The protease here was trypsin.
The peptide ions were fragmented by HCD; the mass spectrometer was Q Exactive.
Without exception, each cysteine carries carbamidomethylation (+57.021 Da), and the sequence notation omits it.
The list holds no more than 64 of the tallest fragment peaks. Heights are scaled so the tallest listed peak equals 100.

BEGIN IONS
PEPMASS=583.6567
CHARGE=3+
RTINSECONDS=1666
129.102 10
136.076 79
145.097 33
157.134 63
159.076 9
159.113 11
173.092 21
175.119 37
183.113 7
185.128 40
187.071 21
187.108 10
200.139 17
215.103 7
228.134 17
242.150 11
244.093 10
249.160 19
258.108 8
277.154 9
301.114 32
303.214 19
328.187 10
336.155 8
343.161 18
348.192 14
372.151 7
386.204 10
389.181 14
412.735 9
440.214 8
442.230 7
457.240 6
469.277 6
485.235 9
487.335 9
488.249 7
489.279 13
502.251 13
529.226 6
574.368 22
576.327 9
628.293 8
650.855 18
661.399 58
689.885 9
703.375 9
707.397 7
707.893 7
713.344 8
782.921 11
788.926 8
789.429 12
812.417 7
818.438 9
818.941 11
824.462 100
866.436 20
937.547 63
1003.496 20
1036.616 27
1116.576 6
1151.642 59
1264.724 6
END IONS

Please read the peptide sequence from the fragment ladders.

With m/z 583.6567 and charge 3+, the precursor has a neutral mass of 1747.948 Da.

y series, C-terminal end first, starting from the mass of water plus a proton (19.018):
y1 175.119: +156.101 = R
y2 303.214: +128.095 = K
y4 487.335: +184.121 = possibly A + L/I (order not shown)
y5 574.368: +87.033 = S
y6 661.399: +87.031 = S
y7 824.462: +163.063 = Y
y8 937.547: +113.085 = L/I
y9 1036.616: +99.069 = V
y10 1151.642: +115.026 = D
y11 1264.724: +113.082 = L/I
From: last y ion; to: whole peptide (MH+); difference: 484.23 = unidentified residues

b-ion ladder, read starting at the N-terminus, from a single proton (1.007):
b2 185.128: +184.121 = possibly A + L/I (order not shown)
b3 242.150: +57.022 = G
b5 485.235: +243.085 = possibly D + Q, or E + N, or G + W (order not shown)
b7 713.344: +228.109 = possibly D + L/I, or E + V, or M + P (order not shown)
b8 812.417: +99.073 = V

From these steps alone: (184.121 Da)G(243.085 Da)LDVLYSS(184.121 Da)KR. L stands for leucine or isoleucine, which have the same mass.

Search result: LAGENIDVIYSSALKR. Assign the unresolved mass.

Gap 184.121 -> LA (184.121)
Gap 243.085 -> EN (243.086)
Gap 184.121 -> AL (184.121)
Whole peptide: calculated 1747.947 Da, measured 1747.948.

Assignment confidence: 0.99
Identified fragments: 136.076 [Imm-Y]; 157.134 [a2]; 159.076 [int SA]; 175.119 [y1]; 185.128 [b2]; 187.071 [int GE]; 187.108 [int DV-CO]; 200.139 [y3-NH3 2+]; 215.103 [int DV]; 228.134 [int NI]; 242.150 [b3]; 244.093 [int EN]; 249.160 [int IY-CO]; 258.108 [int AGE]; 277.154 [int IY]; 301.114 [int GEN]; 303.214 [y2]; 328.187 [int IDV]; 343.161 [int NID]; 372.151 [int AGEN]; 412.735 [y7 2+]; 442.230 [int NIDV]; 457.240 [a5]; 469.277 [y8 2+]; 485.235 [b5]; 487.335 [y4]; 574.368 [y5]; 576.327 [y10 2+]; 661.399 [y6]; 689.885 [y12 2+]; 713.344 [b7]; 782.921 [y14 2+]; 812.417 [b8]; 818.438 [y15 2+]; 818.941 [y15 2+ isotope]; 824.462 [y7]; 937.547 [y8]; 1036.616 [y9]; 1151.642 [y10]; 1264.724 [y11]
Likely interfering peptide: TAYIALLHYVDGEKR, 3+, precursor 583.65. Ions: 173.092 [b2]; 336.155 [b3]; 489.279 [y4]; 703.375 [y6]; 866.436 [y7]; 1003.496 [y8]; 1116.576 [y9]